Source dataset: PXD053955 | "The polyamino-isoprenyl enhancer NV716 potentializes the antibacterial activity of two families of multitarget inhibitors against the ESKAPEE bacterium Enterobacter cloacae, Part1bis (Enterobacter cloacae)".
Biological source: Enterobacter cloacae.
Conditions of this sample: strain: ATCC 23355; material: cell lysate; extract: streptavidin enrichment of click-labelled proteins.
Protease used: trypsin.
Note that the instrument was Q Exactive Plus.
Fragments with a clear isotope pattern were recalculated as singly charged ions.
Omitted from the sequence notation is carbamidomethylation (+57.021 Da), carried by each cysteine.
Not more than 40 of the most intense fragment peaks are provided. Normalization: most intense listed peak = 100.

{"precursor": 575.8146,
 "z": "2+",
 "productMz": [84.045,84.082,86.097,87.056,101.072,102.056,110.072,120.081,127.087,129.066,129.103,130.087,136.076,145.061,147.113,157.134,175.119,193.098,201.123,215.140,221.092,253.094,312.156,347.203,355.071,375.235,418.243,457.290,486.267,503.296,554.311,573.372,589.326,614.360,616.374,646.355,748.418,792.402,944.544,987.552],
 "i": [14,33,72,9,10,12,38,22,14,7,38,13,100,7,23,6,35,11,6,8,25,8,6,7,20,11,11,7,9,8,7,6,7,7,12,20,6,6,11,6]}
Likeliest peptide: YGSGGLIQGK(carb)K - highly likely, 85%
Modified residues: carbamylation on K10; Elemental formula: C50H83N15O16; Monoisotopic mass: 1149.6142 Da; Mass error: +0.4 ppm; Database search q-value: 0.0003; Stretches of unproven order: S3-L6, G9-K10
Identified fragments: y(1) = 147.113, y(3) = 375.235, y(4) = 503.296, y(5) = 616.374, y(10) = 987.552, b(2) = 221.092, y(1)-H2O = 129.103, y(1)-NH3 = 130.087, y(4)-NH3 = 486.267, a(2) = 193.098, int. GS = 145.061, imm Q-NH3 = 84.045, imm K-NH3 = 84.082, imm L/I = 86.097, imm Q = 101.072, imm Y = 136.076